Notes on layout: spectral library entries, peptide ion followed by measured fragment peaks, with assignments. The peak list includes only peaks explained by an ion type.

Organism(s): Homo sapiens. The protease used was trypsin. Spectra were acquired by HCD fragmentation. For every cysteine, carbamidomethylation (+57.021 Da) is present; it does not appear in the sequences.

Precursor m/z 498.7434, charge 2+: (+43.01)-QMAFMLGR
MZ:101.071 abundance:23.9 annotation:immonium Q
MZ:104.053 abundance:9.2 annotation:immonium M
MZ:112.087 abundance:4.0 annotation:immonium R-NH3
MZ:120.081 abundance:91.7 annotation:immonium F
MZ:144.077 abundance:37.7 annotation:a1
MZ:158.092 abundance:7.4 annotation:y1-NH3
MZ:172.072 abundance:100.0 annotation:b1
MZ:175.119 abundance:26.0 annotation:y1
MZ:191.118 abundance:5.3 annotation:int(AF-CO)
MZ:215.116 abundance:7.1 annotation:y2-NH3
MZ:219.112 abundance:4.6 annotation:int(AF)
MZ:232.141 abundance:21.4 annotation:y2
MZ:251.122 abundance:5.5 annotation:int(FM-CO)
MZ:279.116 abundance:7.4 annotation:int(FM)
MZ:286.086 abundance:49.3 annotation:b2-NH3
MZ:303.112 abundance:26.2 annotation:b2
MZ:328.200 abundance:12.7 annotation:y3-NH3
MZ:345.225 abundance:27.3 annotation:y3
MZ:350.153 abundance:11.2 annotation:int(MAF)
MZ:357.123 abundance:19.8 annotation:b3-NH3
MZ:374.150 abundance:10.6 annotation:b3
MZ:459.239 abundance:3.3 annotation:y4-NH3
MZ:476.266 abundance:51.5 annotation:y4
MZ:606.308 abundance:3.6 annotation:y5-NH3
MZ:623.333 abundance:97.0 annotation:y5
MZ:694.370 abundance:70.0 annotation:y6
MZ:825.411 abundance:75.0 annotation:y7
Assignment confidence: 99%

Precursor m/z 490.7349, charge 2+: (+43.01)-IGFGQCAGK
MZ:84.045 abundance:2.8 annotation:immonium Q-NH3
MZ:84.081 abundance:14.0 annotation:immonium K-NH3
MZ:86.097 abundance:74.7 annotation:immonium L/I
MZ:101.071 abundance:4.9 annotation:immonium Q
MZ:120.081 abundance:60.1 annotation:immonium F
MZ:129.066 abundance:2.2 annotation:int(AG)
MZ:129.102 abundance:100.0 annotation:a1
MZ:130.086 abundance:5.1 annotation:y1-NH3
MZ:133.043 abundance:1.4 annotation:immonium C(cam)
MZ:147.113 abundance:9.8 annotation:y1
MZ:157.097 abundance:19.9 annotation:b1
MZ:158.092 abundance:1.3 annotation:int(GQ-CO)
MZ:177.100 abundance:6.1 annotation:int(GF-CO)
MZ:186.087 abundance:4.2 annotation:int(GQ)
MZ:186.123 abundance:2.5 annotation:a2
MZ:204.134 abundance:7.7 annotation:y2
MZ:205.097 abundance:4.9 annotation:int(GF)
MZ:214.118 abundance:9.8 annotation:b2
MZ:232.074 abundance:2.9 annotation:int(CA)
MZ:275.171 abundance:6.8 annotation:y3
MZ:289.097 abundance:3.2 annotation:int(QC)
MZ:333.154 abundance:1.1 annotation:int(FGQ)
MZ:346.118 abundance:4.9 annotation:int(GQC)
MZ:384.180 abundance:1.1 annotation:y7++
MZ:418.171 abundance:1.3 annotation:y4-NH3
MZ:435.201 abundance:13.6 annotation:y4
MZ:546.232 abundance:3.4 annotation:y5-NH3
MZ:563.257 abundance:2.2 annotation:y5
MZ:620.280 abundance:20.6 annotation:y6
MZ:767.345 abundance:3.1 annotation:y7
MZ:824.370 abundance:14.7 annotation:y8
Assignment confidence: 99%

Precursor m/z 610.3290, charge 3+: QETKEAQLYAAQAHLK
MZ:110.072 abundance:6.8 annotation:immonium H
MZ:129.103 abundance:7.3 annotation:y1-H2O
MZ:130.087 abundance:2.9 annotation:y1-NH3
MZ:136.077 abundance:61.3 annotation:immonium Y
MZ:147.114 abundance:7.5 annotation:y1
MZ:200.104 abundance:5.5 annotation:int(AQ)
MZ:207.114 abundance:6.5 annotation:int(YA-CO)
MZ:209.106 abundance:2.3 annotation:int(AH)
MZ:230.115 abundance:8.8 annotation:a2
MZ:230.152 abundance:3.0 annotation:int(TK)
MZ:235.110 abundance:6.2 annotation:int(YA)
MZ:241.084 abundance:6.5 annotation:b2-NH3
MZ:251.152 abundance:7.4 annotation:int(HL)
MZ:258.110 abundance:6.1 annotation:b2
MZ:260.199 abundance:6.0 annotation:y2
MZ:322.190 abundance:2.4 annotation:int(AHL)
MZ:334.200 abundance:5.7 annotation:y6++
MZ:341.149 abundance:2.5 annotation:b3-H2O
MZ:369.719 abundance:9.5 annotation:y7++
MZ:397.259 abundance:17.2 annotation:y3
MZ:399.197 abundance:3.4 annotation:b7-H2O++
MZ:399.691 abundance:8.0 annotation:b7-NH3++
MZ:408.202 abundance:10.7 annotation:b7++
MZ:451.249 abundance:20.9 annotation:y8++
MZ:455.738 abundance:13.0 annotation:b8-H2O++
MZ:456.233 abundance:7.9 annotation:b8-NH3++
MZ:464.743 abundance:7.3 annotation:b8++
MZ:468.299 abundance:15.4 annotation:y4
MZ:470.228 abundance:3.1 annotation:b4-NH3
MZ:537.765 abundance:2.2 annotation:b9-NH3++
MZ:579.329 abundance:6.6 annotation:y5-NH3
MZ:596.358 abundance:18.0 annotation:y5
MZ:599.273 abundance:6.8 annotation:b5-NH3
MZ:604.325 abundance:26.2 annotation:precursor-H2O+++
MZ:616.292 abundance:2.1 annotation:b5
MZ:667.395 abundance:64.7 annotation:y6
MZ:670.310 abundance:9.9 annotation:b6-NH3
MZ:687.338 abundance:10.2 annotation:b6
MZ:738.433 abundance:100.0 annotation:y7
MZ:786.439 abundance:8.7 annotation:y14++
MZ:797.384 abundance:6.0 annotation:b7-H2O
MZ:798.369 abundance:22.8 annotation:b7-NH3
MZ:815.390 abundance:11.1 annotation:b7
MZ:850.949 abundance:2.8 annotation:y15++
MZ:901.496 abundance:63.4 annotation:y8
MZ:910.464 abundance:6.3 annotation:b8-H2O
MZ:911.459 abundance:23.8 annotation:b8-NH3
MZ:928.483 abundance:7.1 annotation:b8
MZ:1014.582 abundance:18.8 annotation:y9
MZ:1074.520 abundance:3.2 annotation:b9-NH3
Assignment confidence: 99%